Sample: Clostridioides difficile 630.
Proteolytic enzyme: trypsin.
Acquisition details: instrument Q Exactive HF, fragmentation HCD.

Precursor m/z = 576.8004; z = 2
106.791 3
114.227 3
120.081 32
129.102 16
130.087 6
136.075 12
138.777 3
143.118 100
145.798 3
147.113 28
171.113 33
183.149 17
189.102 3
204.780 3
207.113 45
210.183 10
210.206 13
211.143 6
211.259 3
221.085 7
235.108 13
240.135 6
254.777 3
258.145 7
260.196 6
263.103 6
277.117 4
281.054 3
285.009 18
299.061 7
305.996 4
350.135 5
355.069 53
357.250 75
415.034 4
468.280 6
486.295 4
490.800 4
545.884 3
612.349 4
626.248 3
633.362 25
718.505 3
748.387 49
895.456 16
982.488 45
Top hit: GLSFDFEPIK
Probability correct: 0.99
Modifications: none | Calculated monoisotopic mass: 1151.5863 Da | Precursor error: -0.0 ppm | Matched intensity: 76% | Backbone bonds with an ion: 8 of 9 | From protein: Iron-dependent hydrogenase (CD630_08940, Q18A86) | Residues: 411-420 | Stretches of unproven order: G1-L2
Peaks accounted for: 143.118 a2+, 357.250 y3+, 748.387 y6+, 207.113 internal SF-CO, 982.488 y8+, 171.113 b2+, 120.081 imm(F), 147.113 y1+, 633.362 y5+, 183.149 internal PI-CO, 895.456 y7+, 129.102 y1-H2O+, 235.108 internal SF, 258.145 b3+, 130.087 y1-NH3+, 468.280 y4-H2O+, 240.135 b3-H2O+, 263.103 internal FD, 260.196 y2+, 211.143 internal PI, 350.135 internal SFD, 486.295 y4+, 277.117 internal FE